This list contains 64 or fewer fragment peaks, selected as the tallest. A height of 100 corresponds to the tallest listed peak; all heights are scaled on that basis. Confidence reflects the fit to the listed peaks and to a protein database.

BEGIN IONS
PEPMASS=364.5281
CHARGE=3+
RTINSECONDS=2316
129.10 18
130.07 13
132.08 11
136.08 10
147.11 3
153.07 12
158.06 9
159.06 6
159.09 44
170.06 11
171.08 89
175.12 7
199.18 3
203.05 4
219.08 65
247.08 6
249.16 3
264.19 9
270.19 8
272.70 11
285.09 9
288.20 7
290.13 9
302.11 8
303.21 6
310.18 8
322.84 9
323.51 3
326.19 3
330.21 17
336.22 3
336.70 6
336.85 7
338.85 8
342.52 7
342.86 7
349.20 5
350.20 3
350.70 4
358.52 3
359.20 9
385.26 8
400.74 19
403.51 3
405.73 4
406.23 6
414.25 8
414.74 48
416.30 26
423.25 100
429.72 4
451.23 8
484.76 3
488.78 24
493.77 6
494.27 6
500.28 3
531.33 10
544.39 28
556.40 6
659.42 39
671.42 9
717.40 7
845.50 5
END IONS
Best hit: DMWDKLRK, near certain
PTMs: none | Matched intensity: 55% | Bonds covered: 7 of 7 | Source protein: Neuritin (NRN1, Q9NPD7) | Protein's organism: Homo sapiens | Residues whose order the peaks leave open: none
Annotation: [(147.11, "y1"), (303.21, "y2"), (416.30, "y3"), (544.39, "y4"), (272.70, "y4(2+)"), (659.42, "y5"), (330.21, "y5(2+)"), (845.50, "y6"), (423.25, "y6(2+)"), (488.78, "y7(2+)"), (326.19, "y7(3+)"), (247.08, "b2"), (129.10, "y1-H2O"), (264.19, "y4-NH3(2+)"), (414.25, "y6-H2O(2+)"), (414.74, "y6-NH3(2+)"), (219.08, "a2"), (358.52, "precursor-H2O(3+)"), (302.11, "int. WD"), (159.09, "W immonium")]

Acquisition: Sample: Homo sapiens. The protease used was trypsin. The fragmentation method was HCD.